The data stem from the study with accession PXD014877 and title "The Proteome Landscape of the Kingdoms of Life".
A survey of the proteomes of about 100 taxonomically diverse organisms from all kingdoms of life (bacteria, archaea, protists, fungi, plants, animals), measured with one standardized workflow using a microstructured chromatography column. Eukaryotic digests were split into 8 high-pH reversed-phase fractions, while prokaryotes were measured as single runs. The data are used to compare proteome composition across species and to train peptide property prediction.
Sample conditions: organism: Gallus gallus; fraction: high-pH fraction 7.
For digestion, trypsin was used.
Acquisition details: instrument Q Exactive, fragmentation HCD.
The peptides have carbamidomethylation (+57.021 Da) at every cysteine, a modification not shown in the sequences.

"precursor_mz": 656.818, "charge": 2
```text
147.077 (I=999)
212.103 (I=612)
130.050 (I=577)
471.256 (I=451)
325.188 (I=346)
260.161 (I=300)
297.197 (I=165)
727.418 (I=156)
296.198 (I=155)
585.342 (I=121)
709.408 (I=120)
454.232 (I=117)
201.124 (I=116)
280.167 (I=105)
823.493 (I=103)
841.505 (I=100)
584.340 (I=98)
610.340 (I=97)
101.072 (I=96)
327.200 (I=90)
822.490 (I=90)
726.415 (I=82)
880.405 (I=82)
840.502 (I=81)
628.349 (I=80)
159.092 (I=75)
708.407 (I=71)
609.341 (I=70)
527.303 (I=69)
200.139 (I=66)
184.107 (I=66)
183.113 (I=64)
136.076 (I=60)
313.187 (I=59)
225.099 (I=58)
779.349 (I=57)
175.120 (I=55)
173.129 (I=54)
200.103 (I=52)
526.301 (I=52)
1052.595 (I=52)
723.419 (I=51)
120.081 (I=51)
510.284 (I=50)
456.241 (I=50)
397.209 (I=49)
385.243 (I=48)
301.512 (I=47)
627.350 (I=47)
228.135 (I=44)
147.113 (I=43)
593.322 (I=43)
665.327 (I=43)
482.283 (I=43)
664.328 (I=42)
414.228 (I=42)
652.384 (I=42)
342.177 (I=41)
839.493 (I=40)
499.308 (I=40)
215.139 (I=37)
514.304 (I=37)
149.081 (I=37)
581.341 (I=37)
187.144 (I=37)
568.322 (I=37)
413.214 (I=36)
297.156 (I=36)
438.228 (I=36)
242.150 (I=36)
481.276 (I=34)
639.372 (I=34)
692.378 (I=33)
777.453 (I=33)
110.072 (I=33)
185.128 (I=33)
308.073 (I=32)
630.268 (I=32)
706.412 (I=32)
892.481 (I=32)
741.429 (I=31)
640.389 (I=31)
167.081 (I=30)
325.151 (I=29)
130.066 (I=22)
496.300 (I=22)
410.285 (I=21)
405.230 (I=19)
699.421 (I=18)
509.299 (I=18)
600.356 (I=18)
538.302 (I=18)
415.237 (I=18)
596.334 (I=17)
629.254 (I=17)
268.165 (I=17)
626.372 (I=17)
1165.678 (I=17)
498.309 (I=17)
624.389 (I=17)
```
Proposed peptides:
1. M[Oxidation]CEVALGEFLK | 90%
PTMs: oxidation on M1
Molecular formula: C57H93N13O18S2
Calculated monoisotopic mass: 1311.6203 Da
Explained intensity: 2%
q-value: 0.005
Protein: Protein VAC14 homolog (VAC14, Q5ZIW5)
Protein positions: 235-245
Protein's organism: Gallus gallus
Observed mass: 1311.621 Da
Order not fixed by the main ion series: M1-C2, E3-V4, L6-L10
Ion assignments: {"147.113": "y1", "706.412": "y6", "777.453": "y7", "308.073": "b2", "120.081": "F immonium"}
Another precursor seems to contribute: SHFEQWGTLTDCVVMR [z=3] - y1 175.120, b2 225.099, y3 405.230, y5 664.328, y6 779.349, y7 880.405